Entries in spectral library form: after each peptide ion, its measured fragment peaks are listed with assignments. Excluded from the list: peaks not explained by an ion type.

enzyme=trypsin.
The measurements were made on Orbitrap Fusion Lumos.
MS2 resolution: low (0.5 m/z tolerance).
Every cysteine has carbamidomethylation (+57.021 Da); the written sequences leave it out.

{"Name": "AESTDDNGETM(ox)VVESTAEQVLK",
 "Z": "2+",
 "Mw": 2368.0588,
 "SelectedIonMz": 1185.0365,
 "productMz": [129.15, 147.15, 173.14, 201.19, 242.26, 260.19, 270.13, 288.07, 359.28, 371.20, 469.22, 470.25, 486.28, 487.32, 488.28, 504.19, 598.37, 601.21, 616.37, 619.24, 687.40, 715.30, 716.32, 733.33, 788.50, 790.18, 875.50, 876.47, 902.29, 986.53, 1004.57, 1005.61, 1103.54, 1104.55, 1202.57, 1450.83],
 "rel": [17, 22, 16, 46, 11, 43, 12, 17, 48, 23, 13, 27, 14, 51, 13, 10, 14, 18, 47, 15, 41, 15, 25, 15, 35, 12, 74, 15, 11, 17, 100, 12, 98, 16, 42, 11],
 "annotation": ["y1-H2O", "y1", "a2", "b2", "y2-H2O", "y2", "b3-H2O", "b3", "y3", "b4-H2O", "y4-H2O", "y4-NH3", "b5-H2O", "y4", "y4 13C", "b5", "y5-H2O", "b6-H2O", "y5", "b6", "y6", "b7-H2O", "b7-NH3", "b7", "y7", "b8", "y8", "y8 13C", "b9-NH3", "y9-H2O", "y9", "y9 13C", "y10", "y10 13C", "y11", "y13"]}
Certainty: confident

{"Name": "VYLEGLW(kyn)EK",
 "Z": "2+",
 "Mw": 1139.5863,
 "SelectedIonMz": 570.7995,
 "productMz": [129.15, 136.11, 147.18, 235.24, 258.22, 263.21, 276.24, 376.32, 449.23, 466.30, 579.36, 619.30, 636.42, 637.39, 747.43, 765.44, 766.50, 860.46, 878.49, 879.48, 1041.55],
 "rel": [11, 67, 9, 100, 5, 50, 6, 6, 12, 12, 5, 4, 36, 5, 11, 42, 5, 5, 79, 10, 20],
 "annotation": ["y1-H2O", "imm Y", "y1", "a2", "y2-H2O", "b2", "y2", "b3", "y3-NH3", "y3", "y4", "y5-NH3", "y5", "y5 13C", "y6-H2O", "y6", "y6 13C", "y7-H2O", "y7", "y7 13C", "y8"]}
Certainty: fairly confident